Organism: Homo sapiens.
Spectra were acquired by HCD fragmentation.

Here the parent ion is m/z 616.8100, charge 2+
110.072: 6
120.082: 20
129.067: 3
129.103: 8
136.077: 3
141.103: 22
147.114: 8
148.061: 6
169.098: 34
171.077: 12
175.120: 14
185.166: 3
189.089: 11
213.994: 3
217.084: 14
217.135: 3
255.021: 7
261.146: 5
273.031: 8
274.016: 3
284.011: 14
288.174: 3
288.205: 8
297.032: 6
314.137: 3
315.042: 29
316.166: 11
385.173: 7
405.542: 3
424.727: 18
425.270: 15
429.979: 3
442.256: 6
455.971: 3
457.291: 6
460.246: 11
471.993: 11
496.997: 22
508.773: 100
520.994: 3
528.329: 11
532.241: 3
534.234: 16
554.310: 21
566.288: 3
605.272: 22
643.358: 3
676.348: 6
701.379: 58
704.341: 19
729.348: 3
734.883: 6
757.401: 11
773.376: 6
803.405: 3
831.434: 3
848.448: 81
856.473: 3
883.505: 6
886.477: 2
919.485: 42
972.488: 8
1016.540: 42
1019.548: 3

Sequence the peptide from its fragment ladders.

Precursor neutral mass is 1231.605 Da (m/z 616.8100, charge state 2+).

The y series goes from the C-terminus, and its starting value is water plus a proton (19.018):
y1 175.120: +156.102 = R
y2 288.205: +113.085 = L/I
y3 425.270: +137.065 = H
y4 554.310: +129.040 = E
y5 701.379: +147.069 = F
y6 848.448: +147.069 = F
y7 919.485: +71.037 = A
y8 1016.540: +97.055 = P
MH+ exceeds the last y ion by 216.07, corresponding to possibly D + T, or E + S

From a start of one proton (1.007), the b ions read from the N-terminal end:
b2 217.084: +216.077 = possibly D + T, or E + S
b3 314.137: +97.053 = P
b4 385.173: +71.036 = A
b5 532.241: +147.068 = F

Putting the steps together: (216.077 Da)PAFFEHLR. This is not a full sequence. L is written for L/I.

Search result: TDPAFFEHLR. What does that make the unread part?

216.077: TD, 216.075 by calculation
Whole peptide: calculated 1231.599 Da, measured 1231.605.

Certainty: near certain, 99%
Identified fragments:
110.072,immonium H
120.082,immonium F
141.103,int(PA-CO)
169.098,int(PA)
175.120,y1
189.089,a2
217.084,b2
288.205,y2
314.137,b3
316.166,int(PAF)
385.173,b4
424.727,y6++
425.270,y3
460.246,y7++
508.773,y8++
532.241,b5
554.310,y4
566.288,y9++
701.379,y5
848.448,y6
919.485,y7
1016.540,y8